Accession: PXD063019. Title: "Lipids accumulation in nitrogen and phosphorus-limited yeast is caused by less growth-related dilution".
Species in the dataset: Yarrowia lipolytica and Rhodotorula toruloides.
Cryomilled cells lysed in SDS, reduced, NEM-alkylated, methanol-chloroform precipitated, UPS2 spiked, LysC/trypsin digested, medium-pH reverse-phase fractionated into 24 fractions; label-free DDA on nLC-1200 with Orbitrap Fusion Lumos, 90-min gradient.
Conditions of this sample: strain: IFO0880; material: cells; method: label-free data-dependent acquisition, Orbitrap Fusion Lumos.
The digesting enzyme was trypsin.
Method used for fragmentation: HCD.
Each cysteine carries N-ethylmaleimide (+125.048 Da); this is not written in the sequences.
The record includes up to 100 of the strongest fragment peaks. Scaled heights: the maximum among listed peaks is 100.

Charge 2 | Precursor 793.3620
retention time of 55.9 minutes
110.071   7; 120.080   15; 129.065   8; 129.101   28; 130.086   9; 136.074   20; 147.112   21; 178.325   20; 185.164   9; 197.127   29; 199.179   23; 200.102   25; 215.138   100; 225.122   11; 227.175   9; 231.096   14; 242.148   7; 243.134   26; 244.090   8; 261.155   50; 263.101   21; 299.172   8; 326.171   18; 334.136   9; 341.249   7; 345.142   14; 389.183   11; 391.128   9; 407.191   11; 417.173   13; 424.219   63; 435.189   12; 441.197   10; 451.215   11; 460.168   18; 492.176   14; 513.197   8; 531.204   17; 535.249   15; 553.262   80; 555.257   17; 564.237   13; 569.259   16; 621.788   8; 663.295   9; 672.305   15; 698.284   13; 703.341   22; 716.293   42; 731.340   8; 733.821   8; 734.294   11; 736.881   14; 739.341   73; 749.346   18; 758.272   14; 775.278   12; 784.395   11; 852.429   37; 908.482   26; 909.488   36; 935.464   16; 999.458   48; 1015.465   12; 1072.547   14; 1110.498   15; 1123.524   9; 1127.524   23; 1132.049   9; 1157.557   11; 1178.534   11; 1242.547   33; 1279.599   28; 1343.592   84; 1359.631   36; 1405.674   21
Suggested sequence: EITDQM(ox)LWEYNK (confident, 99%)
PTMs: oxidation on M6; Bonds covered: 10 of 11; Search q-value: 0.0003; Measured neutral mass: 1584.709 Da
Peaks accounted for: y1-H2O (129.101), y1-NH3 (130.086), Imm-Y (136.074), y1 (147.112), a2 (215.138), b2-H2O (225.122), b2 (243.134), y2 (261.155), b3-H2O (326.171), TDQ internal (345.142), QM(ox)L internal (389.183), DQM(ox) internal (391.128), y3-NH3 (407.191), y3 (424.219), b4-H2O (441.197), TDQM(ox) internal (492.176), y4-H2O (535.249), y4 (553.262), y8-H2O^2 (555.257), b5-H2O (569.259), y9^2 (621.788), y10-H2O^2 (663.295), y10^2 (672.305), b6-H2O (716.293), b6 (734.294), y5 (739.341), y6 (852.429), y7-CH4SO (935.464), y7 (999.458), b8-H2O (1015.465), y8-NH3 (1110.498), y8 (1127.524), y9 (1242.547), y10-CH4SO (1279.599), y10 (1343.592)